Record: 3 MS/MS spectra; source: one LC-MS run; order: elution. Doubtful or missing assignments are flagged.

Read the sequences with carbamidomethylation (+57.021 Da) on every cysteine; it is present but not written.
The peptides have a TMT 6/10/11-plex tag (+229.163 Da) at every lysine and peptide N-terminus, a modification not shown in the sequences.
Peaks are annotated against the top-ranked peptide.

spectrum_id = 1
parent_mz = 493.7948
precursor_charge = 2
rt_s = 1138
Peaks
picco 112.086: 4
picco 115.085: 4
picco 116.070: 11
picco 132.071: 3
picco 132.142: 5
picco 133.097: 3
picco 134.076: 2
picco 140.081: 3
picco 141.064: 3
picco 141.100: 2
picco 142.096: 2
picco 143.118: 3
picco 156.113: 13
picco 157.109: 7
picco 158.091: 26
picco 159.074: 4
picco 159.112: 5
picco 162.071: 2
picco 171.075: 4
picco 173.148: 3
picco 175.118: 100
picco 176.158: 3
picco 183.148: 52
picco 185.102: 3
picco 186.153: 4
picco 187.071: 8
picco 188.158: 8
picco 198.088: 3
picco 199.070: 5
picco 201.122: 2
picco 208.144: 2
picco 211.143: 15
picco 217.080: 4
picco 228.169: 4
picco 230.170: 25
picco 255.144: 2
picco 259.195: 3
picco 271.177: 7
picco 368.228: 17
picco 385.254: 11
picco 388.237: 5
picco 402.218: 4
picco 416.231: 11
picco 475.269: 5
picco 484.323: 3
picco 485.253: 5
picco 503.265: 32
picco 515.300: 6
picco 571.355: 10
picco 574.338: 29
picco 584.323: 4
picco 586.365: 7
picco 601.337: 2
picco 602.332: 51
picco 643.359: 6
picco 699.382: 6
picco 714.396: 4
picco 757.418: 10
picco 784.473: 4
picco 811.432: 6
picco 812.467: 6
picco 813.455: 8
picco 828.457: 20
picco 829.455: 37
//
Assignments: 175.118 y1 | 385.254 y3 | 484.323 y4 | 571.355 y5 | 416.231 b2 | 503.265 b3 | 602.332 b4 | 699.382 b5 | 812.467 b6 | 157.109 y1-H2O | 158.091 y1-NH3 | 271.177 y2-NH3 | 368.228 y3-NH3 | 485.253 b3-H2O | 584.323 b4-H2O | 259.195 a1 | 388.237 a2 | 475.269 a3 | 574.338 a4 | 784.473 a6 | 183.148 PI-CO internal | 199.070 ES-H2O internal | 211.143 PI internal | 217.080 ES internal | 112.086 imm. R-NH3 | 230.170 intact tag
Putative IDs:
- GESVPIR 60%

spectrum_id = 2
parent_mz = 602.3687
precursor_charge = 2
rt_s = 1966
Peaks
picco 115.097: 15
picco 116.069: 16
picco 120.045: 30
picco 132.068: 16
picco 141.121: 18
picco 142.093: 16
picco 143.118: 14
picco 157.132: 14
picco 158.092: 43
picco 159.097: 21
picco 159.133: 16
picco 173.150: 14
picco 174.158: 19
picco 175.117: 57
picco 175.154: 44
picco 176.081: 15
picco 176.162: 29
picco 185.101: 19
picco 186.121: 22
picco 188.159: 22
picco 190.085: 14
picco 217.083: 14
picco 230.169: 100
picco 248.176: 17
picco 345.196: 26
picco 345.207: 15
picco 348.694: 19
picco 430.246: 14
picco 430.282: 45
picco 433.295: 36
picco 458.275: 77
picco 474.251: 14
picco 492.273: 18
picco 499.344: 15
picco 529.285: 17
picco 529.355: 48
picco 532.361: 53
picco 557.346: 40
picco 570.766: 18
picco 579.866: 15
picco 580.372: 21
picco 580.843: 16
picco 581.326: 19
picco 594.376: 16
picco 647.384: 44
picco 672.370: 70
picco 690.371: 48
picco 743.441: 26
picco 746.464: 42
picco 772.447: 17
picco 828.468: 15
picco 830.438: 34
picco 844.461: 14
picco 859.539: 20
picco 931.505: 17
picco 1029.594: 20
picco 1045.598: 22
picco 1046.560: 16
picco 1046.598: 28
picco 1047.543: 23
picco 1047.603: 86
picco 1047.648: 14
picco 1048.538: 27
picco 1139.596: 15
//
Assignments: 433.295 y2 | 532.361 y3 | 647.384 y4 | 746.464 y5 | 859.539 y6 | 430.282 y6²⁺ | 345.196 b1 | 458.275 b2 | 557.346 b3 | 672.370 b4 | 828.468 b6 | 529.355 a3 | 230.169 intact tag
Putative IDs:
- DLVDVGK 85%
Explained intensity: 35%
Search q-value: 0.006

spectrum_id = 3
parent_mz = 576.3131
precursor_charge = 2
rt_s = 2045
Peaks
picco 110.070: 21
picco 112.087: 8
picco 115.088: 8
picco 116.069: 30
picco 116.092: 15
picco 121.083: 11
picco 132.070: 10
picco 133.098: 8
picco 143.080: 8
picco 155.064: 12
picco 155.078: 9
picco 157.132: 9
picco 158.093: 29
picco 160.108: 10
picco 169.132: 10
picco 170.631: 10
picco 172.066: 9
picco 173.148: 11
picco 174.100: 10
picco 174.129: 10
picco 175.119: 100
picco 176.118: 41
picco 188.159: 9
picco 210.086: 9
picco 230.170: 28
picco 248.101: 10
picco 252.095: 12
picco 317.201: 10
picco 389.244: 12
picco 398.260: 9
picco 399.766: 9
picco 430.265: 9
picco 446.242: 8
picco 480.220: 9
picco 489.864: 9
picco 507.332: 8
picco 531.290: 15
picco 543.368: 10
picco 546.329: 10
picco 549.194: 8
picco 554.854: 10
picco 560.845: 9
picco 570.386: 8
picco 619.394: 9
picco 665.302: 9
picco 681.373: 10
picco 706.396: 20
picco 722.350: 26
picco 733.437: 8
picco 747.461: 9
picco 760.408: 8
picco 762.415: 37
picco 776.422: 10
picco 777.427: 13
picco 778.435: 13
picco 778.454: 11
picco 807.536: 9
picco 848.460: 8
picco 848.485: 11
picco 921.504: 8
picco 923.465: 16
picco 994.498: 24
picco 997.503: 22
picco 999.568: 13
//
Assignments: 175.119 y1 | 446.242 y4 | 722.350 y6 | 317.201 b1 | 706.396 b4 | 777.427 b5 | 848.460 b6 | 158.093 y1-NH3 | 112.087 imm. R-NH3 | 230.170 intact tag | 778.435 b5+i
Putative IDs:
- SLFEAAER 85%
Explained intensity: 29%
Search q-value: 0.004

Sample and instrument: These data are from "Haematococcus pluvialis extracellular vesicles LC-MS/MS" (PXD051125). The study profiles the proteins of extracellular vesicles isolated from the culture medium of the microalga Haematococcus pluvialis at three growth stages (green vegetative motile, green nonmotile, red nonmotile cyst), grown under high light and sodium acetate stress. Two biological replicates per stage were TMT-labelled, pooled, and fractionated by HPLC before LC-MS/MS. Recorded for this sample: organism: Haematococcus pluvialis; material: extracellular vesicles from culture medium; treatment: high light (350 µmol/m2/s) and sodium acetate (45 mM) stress; extract: exosome protein extraction kit, tryptic peptides; method: TMT labelling, HPLC fractionation, LC-MS/MS. Proteolysis: trypsin.